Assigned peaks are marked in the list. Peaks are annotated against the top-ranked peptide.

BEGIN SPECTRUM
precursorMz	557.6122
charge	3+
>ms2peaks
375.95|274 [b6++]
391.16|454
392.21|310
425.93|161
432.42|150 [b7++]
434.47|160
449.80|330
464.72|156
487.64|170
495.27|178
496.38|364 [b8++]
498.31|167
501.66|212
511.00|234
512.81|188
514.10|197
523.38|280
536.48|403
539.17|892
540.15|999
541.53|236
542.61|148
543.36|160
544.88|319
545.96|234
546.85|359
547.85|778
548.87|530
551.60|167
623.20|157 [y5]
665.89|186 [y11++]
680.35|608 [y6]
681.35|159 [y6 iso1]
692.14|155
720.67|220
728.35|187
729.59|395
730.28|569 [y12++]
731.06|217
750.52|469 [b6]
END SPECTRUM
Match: VIKDFM(+15.99)IQGGDFER (90%)
PTMs: oxidation on M6
Formula: C74H115N19O23S
Calculated mass: 1669.8134 Da
Mass error: +0.8 ppm
Share of listed intensity explained: 23%
Bonds covered: 6 of 13
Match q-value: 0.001
Order not fixed by the main ion series: V1-I2, D4-M6, G10-R14

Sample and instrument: Organism: Ceratopteris richardii. Sample details: run type: fraction series; material: frond extract; extract: native extract, size exclusion chromatography. Protease for the digest: trypsin. Spectra were acquired on Orbitrap Fusion. Fragment masses are of low resolution, good to about 0.5 m/z.